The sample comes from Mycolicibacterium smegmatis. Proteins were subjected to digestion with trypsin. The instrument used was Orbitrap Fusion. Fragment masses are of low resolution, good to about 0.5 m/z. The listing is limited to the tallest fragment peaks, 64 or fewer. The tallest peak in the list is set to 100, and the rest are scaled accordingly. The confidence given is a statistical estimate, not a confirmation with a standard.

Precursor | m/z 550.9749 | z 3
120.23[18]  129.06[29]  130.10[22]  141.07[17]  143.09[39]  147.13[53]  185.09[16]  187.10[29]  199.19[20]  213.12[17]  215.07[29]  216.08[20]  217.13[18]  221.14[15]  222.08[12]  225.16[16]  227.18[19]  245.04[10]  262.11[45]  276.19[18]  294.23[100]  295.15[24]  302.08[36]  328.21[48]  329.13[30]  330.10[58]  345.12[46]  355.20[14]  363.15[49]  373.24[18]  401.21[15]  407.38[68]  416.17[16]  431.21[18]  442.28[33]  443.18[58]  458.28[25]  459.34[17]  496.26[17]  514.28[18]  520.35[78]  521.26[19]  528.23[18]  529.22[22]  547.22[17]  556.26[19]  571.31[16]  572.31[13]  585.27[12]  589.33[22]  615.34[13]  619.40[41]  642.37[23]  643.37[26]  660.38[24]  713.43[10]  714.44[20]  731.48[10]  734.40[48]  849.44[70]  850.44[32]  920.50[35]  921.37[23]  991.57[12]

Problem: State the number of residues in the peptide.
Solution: 15 residues long.

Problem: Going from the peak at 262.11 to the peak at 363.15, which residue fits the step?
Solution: With a residue mass of 101.05, threonine (T) matches the gap of 101.04.

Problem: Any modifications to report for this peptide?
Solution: No.

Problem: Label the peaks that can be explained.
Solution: 147.13 -> y1 | 294.23 -> y2 | 407.38 -> y3 | 520.35 -> y4 | 619.40 -> y5 | 734.40 -> y6 | 849.44 -> y7 | 920.50 -> y8 | 991.57 -> y9 | 496.26 -> y9^2 | 262.11 -> b2 | 363.15 -> b3 | 589.33 -> b5 | 660.38 -> b6 | 731.48 -> b7 | 129.06 -> y1-H2O | 276.19 -> y2-H2O | 245.04 -> b2-NH3 | 345.12 -> b3-H2O | 571.31 -> b5-H2O | 642.37 -> b6-H2O | 643.37 -> b6-NH3 | 713.43 -> b7-H2O | 521.26 -> y4 13C | 850.44 -> y7 13C | 921.37 -> y8 13C

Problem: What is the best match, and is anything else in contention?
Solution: FNTLLAAADDVLLFK
Est. probability: 0.99

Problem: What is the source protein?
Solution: Glutamine synthetase (glnA, A0R079), residues 232 to 246.

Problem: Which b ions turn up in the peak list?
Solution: b2, b3, b5, b6 and b7.

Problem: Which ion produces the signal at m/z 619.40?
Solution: What appears at m/z 619.40 is y5, namely the last 5 residues (VLLFK), charge 1+.